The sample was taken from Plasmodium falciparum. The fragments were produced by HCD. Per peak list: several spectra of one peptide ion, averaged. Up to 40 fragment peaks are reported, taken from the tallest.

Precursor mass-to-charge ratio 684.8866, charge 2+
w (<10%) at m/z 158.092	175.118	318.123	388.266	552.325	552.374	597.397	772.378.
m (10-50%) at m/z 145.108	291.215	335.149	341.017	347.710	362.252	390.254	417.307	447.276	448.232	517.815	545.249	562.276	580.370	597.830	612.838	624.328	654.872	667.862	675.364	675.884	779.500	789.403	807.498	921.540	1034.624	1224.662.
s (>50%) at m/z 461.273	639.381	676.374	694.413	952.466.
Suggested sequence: [iTRAQ4plex]-K[iTRAQ4plex]YNINIC[Carbamidomethyl]R
How sure: 0.99
Elemental formula: C54[13C]6H101N17[15N]2O15S
Backbone bonds with an ion: 7 of 7
Annotated peaks: 145.108 = whole tag; 158.092 = y(1)-NH3; 175.118 = y(1); 318.123 = y(2)-NH3; 335.149 = y(2); 417.307 = b(1); 448.232 = y(3); 461.273 = b(5)^2; 517.815 = b(6)^2; 545.249 = y(4)-NH3; 552.374 = a(2); 562.276 = y(4); 580.370 = b(2); 597.830 = b(7)^2; 675.364 = y(5); 675.884 = p-H2O^2; 676.374 = p-NH3^2; 694.413 = b(3); 772.378 = y(6)-NH3; 779.500 = a(4); 789.403 = y(6); 807.498 = b(4); 921.540 = b(5); 952.466 = y(7); 1034.624 = b(6)